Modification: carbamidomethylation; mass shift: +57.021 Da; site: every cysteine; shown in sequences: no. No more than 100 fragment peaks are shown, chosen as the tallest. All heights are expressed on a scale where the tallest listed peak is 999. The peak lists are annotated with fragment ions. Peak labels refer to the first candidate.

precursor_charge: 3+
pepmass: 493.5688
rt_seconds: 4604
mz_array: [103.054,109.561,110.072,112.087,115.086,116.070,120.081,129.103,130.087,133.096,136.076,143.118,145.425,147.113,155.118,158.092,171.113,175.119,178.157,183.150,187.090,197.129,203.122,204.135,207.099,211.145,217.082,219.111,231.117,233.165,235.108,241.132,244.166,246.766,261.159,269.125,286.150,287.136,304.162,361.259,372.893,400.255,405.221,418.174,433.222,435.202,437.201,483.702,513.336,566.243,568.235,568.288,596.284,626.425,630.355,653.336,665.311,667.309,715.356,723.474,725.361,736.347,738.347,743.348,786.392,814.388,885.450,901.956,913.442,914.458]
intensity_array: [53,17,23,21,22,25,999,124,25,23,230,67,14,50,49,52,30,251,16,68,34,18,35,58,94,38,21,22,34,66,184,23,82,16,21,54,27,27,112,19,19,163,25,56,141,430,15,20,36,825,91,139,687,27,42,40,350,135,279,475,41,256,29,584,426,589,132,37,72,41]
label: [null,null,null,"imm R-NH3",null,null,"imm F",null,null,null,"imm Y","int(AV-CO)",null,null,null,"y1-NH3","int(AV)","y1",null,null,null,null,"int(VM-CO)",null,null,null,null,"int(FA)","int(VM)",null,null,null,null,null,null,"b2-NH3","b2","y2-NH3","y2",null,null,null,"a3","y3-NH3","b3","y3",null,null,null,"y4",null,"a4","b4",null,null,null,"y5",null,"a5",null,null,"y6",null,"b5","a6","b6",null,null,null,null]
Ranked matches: {"REFYFAVMMER": 0.99}
Theoretical neutral mass: 1477.6846 Da | Bond coverage: 9 of 10 | Stretches of unproven order: R1-E2

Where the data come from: Sample from Drosophila melanogaster. Experimental condition: strain: w1118; material: sperm from seminal vesicles; time: 7 days old; medium: cornmeal medium. Digestion enzyme: trypsin. The instrument in this experiment was Q Exactive.